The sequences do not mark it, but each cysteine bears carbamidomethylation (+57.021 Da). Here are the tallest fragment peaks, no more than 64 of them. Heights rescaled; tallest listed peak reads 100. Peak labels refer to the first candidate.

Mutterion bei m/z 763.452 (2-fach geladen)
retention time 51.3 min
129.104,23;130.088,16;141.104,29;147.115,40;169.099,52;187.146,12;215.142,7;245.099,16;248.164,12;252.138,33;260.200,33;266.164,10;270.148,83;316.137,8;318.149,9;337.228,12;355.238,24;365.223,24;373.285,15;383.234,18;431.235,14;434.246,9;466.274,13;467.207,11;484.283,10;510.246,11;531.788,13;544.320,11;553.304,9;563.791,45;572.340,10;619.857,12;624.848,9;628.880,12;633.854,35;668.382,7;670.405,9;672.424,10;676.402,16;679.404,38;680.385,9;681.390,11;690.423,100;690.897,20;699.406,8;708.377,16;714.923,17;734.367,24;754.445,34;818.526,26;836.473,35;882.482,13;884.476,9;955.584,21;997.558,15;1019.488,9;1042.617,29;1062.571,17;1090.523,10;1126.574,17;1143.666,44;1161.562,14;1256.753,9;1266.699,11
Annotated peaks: 147.12: y_1 +K | 260.20: y_2 +I | 373.29: y_3 +L | 690.42: y_6 +PGY | 818.53: y_7 +K | 955.58: y_8 +H | 1042.62: y_9 +S | 1143.67: y_10 +T | 572.34: y_10++ | 1256.75: y_11 +I | 628.88: y_11++ | 679.40: y_12++ +T | 714.92: y_13++ +A | 169.10: b_2 +PA | 270.15: b_3 +T | 383.23: b_4 +I | 484.28: b_5 +T | 708.38: b_7 +SH | 836.47: b_8 +K | 1266.70: b_12 | 633.85: b_12++ | 129.10: y_1-H2O | 130.09: y_1-NH3 | 670.41: y_12-H2O++ | 252.14: b_3-H2O | 365.22: b_4-H2O | 466.27: b_5-H2O | 553.30: b_6-H2O | 624.85: b_12-H2O++ | 681.39: b_13-H2O++ | 141.10: a_2 | 355.24: a_4 | 680.39: a_7 | 754.45: p-H2O++ | 187.15: int TI-CO | 215.14: int TI | 266.16: int HK | 318.15: int PGY | 431.24: int PGYL | 544.32: int PGYLI
Rank 1: PATITSHKPGYLIK, very strong
Mods: none
Elemental formula: C71H116N18O19
Backbone bonds with an ion: 11 of 13
Neutral mass: 1524.889 Da
Specificity: one end was not made by the enzyme
Residues the ladder does not order: P9-Y11

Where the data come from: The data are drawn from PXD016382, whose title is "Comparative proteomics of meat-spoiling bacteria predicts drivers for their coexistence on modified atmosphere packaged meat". Experimental condition: material: bacterial cells; medium: meat simulation medium; time: exponential growth phase. Digestion protease: trypsin. Instrument and fragmentation method: Q Exactive HF-X, HCD.